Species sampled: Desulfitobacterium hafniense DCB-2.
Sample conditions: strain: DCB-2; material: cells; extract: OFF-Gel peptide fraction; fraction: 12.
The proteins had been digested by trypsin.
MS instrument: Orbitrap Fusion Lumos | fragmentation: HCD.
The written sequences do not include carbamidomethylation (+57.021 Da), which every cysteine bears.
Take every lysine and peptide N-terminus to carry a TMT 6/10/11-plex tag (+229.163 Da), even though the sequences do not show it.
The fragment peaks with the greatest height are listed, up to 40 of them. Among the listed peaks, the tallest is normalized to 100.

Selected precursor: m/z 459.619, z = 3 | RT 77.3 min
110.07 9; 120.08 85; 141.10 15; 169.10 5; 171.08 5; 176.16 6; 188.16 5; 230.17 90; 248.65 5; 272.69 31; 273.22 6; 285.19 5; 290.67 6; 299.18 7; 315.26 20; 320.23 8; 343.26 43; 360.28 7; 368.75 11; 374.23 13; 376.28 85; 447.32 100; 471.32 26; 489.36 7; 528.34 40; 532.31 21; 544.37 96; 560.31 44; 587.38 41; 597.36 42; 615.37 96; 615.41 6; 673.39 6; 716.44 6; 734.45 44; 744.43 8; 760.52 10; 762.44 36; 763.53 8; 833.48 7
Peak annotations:
y1 376.28
y2 447.32
y3 544.37
y3++ 272.69
y4 615.41
b1 343.26
b2 471.32
b3 528.34
b4 615.37
b5 762.44
b6 833.48
b4-H2O 597.36
b5-H2O 744.43
a1 315.26
a4 587.38
a5 734.45
internal AP-CO 141.10
internal AP 169.10
immonium F 120.08
cleaved tag 230.17
Match: LQGSFAPAK
Posterior probability: 99%
PTMs: only the fixed ones | Elemental formula: C58[13C]8H107N13[15N]2O16 | Calculated mass: 1375.8229 Da | Backbone bonds with an ion: 8 of 8 | Species: Desulfitobacterium hafniense | Neutral mass: 1375.835 Da